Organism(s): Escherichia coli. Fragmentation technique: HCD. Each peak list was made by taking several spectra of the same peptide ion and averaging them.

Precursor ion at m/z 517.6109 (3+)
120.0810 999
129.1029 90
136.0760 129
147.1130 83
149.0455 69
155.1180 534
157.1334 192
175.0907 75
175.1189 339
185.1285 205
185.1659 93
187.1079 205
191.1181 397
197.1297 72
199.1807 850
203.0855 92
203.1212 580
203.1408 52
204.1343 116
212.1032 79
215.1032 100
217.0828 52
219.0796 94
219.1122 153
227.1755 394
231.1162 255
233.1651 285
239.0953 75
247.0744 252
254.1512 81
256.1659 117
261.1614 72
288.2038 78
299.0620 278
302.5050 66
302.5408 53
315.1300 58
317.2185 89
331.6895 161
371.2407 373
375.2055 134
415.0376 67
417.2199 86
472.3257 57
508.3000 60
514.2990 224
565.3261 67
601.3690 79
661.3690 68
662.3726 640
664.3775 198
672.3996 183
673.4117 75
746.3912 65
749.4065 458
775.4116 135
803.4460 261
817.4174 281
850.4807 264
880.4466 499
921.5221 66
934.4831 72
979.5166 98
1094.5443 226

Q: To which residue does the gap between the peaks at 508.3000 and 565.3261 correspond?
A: The separation is 57.0261, consistent with glycine (G) at residue mass 57.0215.

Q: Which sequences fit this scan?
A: LIVMDVMSPGHPVR (very strong)

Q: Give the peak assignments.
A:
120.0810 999 unknown
129.1029 90 unknown
136.0760 129 unknown
147.1130 83 unknown
149.0455 69 unknown
155.1180 534 unknown
157.1334 192 unknown
175.0907 75 unknown
175.1189 339 y1
185.1285 205 unknown
185.1659 93 unknown
187.1079 205 unknown
191.1181 397 unknown
197.1297 72 unknown
199.1807 850 a2
203.0855 92 unknown
203.1212 580 unknown
203.1408 52 unknown
204.1343 116 unknown
212.1032 79 unknown
215.1032 100 unknown
217.0828 52 unknown
219.0796 94 unknown
219.1122 153 unknown
227.1755 394 b2
231.1162 255 unknown
233.1651 285 unknown
239.0953 75 unknown
247.0744 252 unknown
254.1512 81 unknown
256.1659 117 unknown
261.1614 72 unknown
288.2038 78 unknown
299.0620 278 unknown
302.5050 66 unknown
302.5408 53 unknown
315.1300 58 unknown
317.2185 89 unknown
331.6895 161 y6^2
371.2407 373 y3
375.2055 134 y7^2
415.0376 67 unknown
417.2199 86 unknown
472.3257 57 unknown
508.3000 60 y4
514.2990 224 unknown
565.3261 67 y5
601.3690 79 unknown
661.3690 68 unknown
662.3726 640 y6
664.3775 198 unknown
672.3996 183 unknown
673.4117 75 unknown
746.3912 65 unknown
749.4065 458 y7
775.4116 135 unknown
803.4460 261 unknown
817.4174 281 unknown
850.4807 264 unknown
880.4466 499 y8
921.5221 66 unknown
934.4831 72 unknown
979.5166 98 y9
1094.5443 226 y10

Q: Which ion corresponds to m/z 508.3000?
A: m/z 508.3000: y4, the last 4 residues (HPVR), charge 1+.

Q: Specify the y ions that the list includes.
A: y1, y3, y4, y5, y6, y7, y8, y9 and y10.

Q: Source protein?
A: Uncharacterized protein YafE (yafE, P30866), residues 94 to 107.